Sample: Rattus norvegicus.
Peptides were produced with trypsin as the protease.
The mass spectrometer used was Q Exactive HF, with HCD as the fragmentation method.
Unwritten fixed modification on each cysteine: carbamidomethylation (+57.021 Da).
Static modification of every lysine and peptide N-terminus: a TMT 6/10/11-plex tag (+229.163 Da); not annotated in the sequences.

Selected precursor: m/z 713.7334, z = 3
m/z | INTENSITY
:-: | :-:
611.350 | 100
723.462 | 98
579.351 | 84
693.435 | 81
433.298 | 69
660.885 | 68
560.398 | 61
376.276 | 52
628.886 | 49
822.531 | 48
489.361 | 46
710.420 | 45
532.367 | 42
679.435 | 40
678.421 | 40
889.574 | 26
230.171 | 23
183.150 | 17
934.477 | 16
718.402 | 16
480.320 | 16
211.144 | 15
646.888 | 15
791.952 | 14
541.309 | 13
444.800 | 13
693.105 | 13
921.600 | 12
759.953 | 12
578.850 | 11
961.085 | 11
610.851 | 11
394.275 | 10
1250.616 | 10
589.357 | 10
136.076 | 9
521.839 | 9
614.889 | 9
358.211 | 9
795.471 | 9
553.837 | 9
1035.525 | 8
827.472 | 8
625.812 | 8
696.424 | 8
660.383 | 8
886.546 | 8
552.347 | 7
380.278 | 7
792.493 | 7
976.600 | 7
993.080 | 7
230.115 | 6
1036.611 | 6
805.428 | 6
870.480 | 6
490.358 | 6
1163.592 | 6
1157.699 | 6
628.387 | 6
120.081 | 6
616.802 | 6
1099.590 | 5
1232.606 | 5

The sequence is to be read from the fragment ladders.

Since the precursor at m/z 713.7334 has charge 3+, its neutral mass is 2138.178 Da.

With water plus a proton (19.018) as the starting point, the y ladder from the C-terminus reads:
y1 376.276: +357.258 = K(+229.16)
y2 433.298: +57.022 = G
y3 532.367: +99.069 = V
y4 679.435: +147.068 = F
y6 889.574: +210.139 = a gap (could be L/I + P, in either order)
y7 976.600: +87.026 = S
From: last y ion; to: whole peptide (MH+); difference: 1162.59 = an unresolved gap

From a start of one proton (1.007), the b ions read from the N-terminal end:
b? 589.357: +588.350 = an unresolved gap
b? 718.402: +129.045 = E
b? 805.428: +87.026 = S
b? 934.477: +129.049 = E
b? 1035.525: +101.048 = T
b? 1163.592: +128.067 = Q
b? 1250.616: +87.024 = S

Partial sequence: <gap 588.350>ESETQS<gap 210.139>FVGK.

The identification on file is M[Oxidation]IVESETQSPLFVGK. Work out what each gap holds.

588.350 = [TMT6plex]-M[Oxidation]IV (calculated 588.351)
210.139 = PL (calculated 210.137)
Calculated mass 2138.170 Da; observed 2138.178 Da.

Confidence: very strong
Peak identities: y1 +K = 376.276; y2 +G = 433.298; y3 +V = 532.367; y4 +F = 679.435; y6 +PL = 889.574; y7 +S = 976.600; b3 +M[Oxidation]IV = 589.357; b4 +E = 718.402; b5 +S = 805.428; b6 +E = 934.477; b7 +T = 1035.525; b8 +Q = 1163.592; b9 +S = 1250.616; b6-CH4SO = 870.480; b8-CH4SO = 1099.590; b9-H2O = 1232.606; internal-PLF = 358.211; imm. F = 120.081; whole tag = 230.171